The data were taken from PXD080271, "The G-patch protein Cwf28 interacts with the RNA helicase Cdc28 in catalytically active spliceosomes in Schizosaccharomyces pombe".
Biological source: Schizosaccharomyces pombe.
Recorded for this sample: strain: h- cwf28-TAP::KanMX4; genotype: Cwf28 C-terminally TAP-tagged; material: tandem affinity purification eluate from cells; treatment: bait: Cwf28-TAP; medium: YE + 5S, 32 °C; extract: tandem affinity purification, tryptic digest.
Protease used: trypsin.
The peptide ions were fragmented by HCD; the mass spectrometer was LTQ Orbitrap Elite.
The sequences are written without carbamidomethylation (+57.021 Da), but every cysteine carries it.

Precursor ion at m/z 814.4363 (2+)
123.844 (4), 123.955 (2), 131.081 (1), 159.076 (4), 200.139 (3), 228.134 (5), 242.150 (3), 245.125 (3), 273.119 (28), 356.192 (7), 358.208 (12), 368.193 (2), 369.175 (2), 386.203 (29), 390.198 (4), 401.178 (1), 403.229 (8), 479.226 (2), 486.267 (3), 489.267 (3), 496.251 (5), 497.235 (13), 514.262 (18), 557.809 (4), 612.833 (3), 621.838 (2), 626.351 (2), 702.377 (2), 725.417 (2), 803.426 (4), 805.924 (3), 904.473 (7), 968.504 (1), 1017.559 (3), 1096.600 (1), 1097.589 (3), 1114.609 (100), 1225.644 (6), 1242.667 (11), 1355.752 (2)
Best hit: SANLQPITTNVVNEK [99%]
Monoisotopic mass: 1626.8577 Da
Explained intensity: 94%
Backbone bonds with an ion: 10 of 14
From protein: Pre-mRNA-splicing factor cwf28 (cwf28, O43031)
Location: 155-169
Species: Schizosaccharomyces pombe
Stretches of unproven order: S1-A2, N10-V11, N13-K15
Matched peaks: 390.20: y3; 489.27: y4; 702.38: y6; 803.43: y7; 904.47: y8; 1017.56: y9; 1114.61: y10; 557.81: y10²⁺; 1242.67: y11; 621.84: y11²⁺; 1355.75: y12; 159.08: b2; 273.12: b3; 386.20: b4; 514.26: b5; 1096.60: y10-H2O; 1097.59: y10-NH3; 1225.64: y11-NH3; 612.83: y11-H2O²⁺; 368.19: b4-H2O; 369.18: b4-NH3; 496.25: b5-H2O; 497.24: b5-NH3; 131.08: a2; 245.13: a3; 358.21: a4; 486.27: a5; 805.92: p-NH3²⁺; 200.14: int NL-CO; 228.13: int NL; 242.15: int LQ; 356.19: int NLQ; 626.35: int PITTNV